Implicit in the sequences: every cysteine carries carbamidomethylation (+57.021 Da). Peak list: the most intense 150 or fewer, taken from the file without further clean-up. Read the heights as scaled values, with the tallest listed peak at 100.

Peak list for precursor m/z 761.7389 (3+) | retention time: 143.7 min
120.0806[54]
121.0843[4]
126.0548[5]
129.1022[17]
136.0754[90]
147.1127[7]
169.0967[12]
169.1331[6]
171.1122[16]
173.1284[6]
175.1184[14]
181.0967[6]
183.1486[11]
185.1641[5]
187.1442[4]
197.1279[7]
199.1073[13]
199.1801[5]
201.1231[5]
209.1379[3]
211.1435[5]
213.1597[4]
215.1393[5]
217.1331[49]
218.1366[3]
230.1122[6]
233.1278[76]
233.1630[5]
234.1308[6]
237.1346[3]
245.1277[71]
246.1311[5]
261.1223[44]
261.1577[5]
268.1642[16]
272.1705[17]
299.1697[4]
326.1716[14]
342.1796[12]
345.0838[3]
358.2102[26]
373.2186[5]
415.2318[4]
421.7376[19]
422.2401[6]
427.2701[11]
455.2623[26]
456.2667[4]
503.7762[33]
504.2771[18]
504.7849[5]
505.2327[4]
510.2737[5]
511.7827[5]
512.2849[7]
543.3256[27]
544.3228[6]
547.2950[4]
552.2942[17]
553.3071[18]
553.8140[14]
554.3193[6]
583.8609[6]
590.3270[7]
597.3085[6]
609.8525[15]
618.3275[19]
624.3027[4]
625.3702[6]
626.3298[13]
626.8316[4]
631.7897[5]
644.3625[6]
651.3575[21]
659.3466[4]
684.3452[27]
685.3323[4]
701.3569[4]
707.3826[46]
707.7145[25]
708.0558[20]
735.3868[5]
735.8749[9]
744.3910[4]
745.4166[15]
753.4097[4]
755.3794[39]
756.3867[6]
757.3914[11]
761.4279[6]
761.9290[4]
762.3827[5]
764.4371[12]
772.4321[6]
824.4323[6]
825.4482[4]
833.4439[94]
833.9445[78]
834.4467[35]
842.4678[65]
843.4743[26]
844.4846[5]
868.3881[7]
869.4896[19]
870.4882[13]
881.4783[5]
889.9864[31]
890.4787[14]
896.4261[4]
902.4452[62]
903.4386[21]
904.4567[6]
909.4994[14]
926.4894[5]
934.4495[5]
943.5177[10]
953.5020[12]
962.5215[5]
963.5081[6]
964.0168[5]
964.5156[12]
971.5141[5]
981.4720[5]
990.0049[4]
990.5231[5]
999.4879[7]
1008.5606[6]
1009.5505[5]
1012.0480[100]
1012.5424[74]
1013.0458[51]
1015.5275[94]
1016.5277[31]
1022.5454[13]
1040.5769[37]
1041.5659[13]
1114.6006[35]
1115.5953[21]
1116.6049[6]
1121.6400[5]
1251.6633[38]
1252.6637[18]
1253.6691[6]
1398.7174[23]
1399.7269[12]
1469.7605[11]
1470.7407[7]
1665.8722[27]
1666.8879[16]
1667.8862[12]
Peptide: YPPFLPVAFHVLFASSHTPR
Estimated confidence: almost certain, 99%
Chemical formula: C112H159N27O25; Monoisotopic mass: 2282.2000 Da; Error: -2.3 ppm; Intensity explained: 69%; Measured neutral mass: 2282.195 Da; Order not fixed by the main ion series: P3-F4, P6-V7
Marked peaks: y1 175.1184, y2 272.1705, y3 373.2186, y4 510.2737, y5 597.3085, y6 684.3452, y7 755.3794, y8 902.4452, y9 1015.5275, y10 1114.6006, y11 1251.6633, y11++ 626.3298, y12 1398.7174, y13 1469.7605, y13++ 735.3868, y15 1665.8722, y15++ 833.4439, y16++ 889.9864, y18++ 1012.0480, y19+++ 707.3826, b2 261.1223, b5 618.3275, y15-H2O++ 824.4323, y16-NH3++ 881.4783, a2 233.1278, int PV-CO 169.1331, int VA 171.1122, int TP-H2O 181.0967, int LP-CO 183.1486, int VL-CO 185.1641, int PV 197.1279, int TP 199.1073, int HV-CO 209.1379, int LP 211.1435, int VL 213.1597, int PF-CO 217.1331, int FL-CO 233.1630, int HV 237.1346, int PF 245.1277, int FL 261.1577, int PVA 268.1642, int PPF 342.1796, int PFL 358.2102, int PVAF 415.2318, int PPFL 455.2623, int PVAFH 552.2942, int PFLPVA 625.3702, int PVAFHV 651.3575, immonium F 120.0806, immonium Y 136.0754, immonium F 13C 121.0843, int PF-CO 13C 218.1366, a2 13C 234.1308, int PF 13C 246.1311, int PPFL 13C 456.2667, y11++ 13C 626.8316, y19+++ 13C 707.7145, y7 13C 756.3867, y15++ 13C 833.9445, y15++ 13C2 834.4467, y18++ 13C 1012.5424, y18++ 13C2 1013.0458, y9 13C 1016.5277, y10 13C 1115.5953, y10 13C2 1116.6049, y11 13C 1252.6637, y11 13C2 1253.6691, y12 13C 1399.7269, y15 13C 1666.8879, y15 13C2 1667.8862

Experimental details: The biological material was derived from Homo sapiens. Sample conditions: run type: fraction series; strain: HEK293; material: cells; dose: 1 mg peptide; fraction: 06. Digestion protease: trypsin. The peptide ions were fragmented by HCD.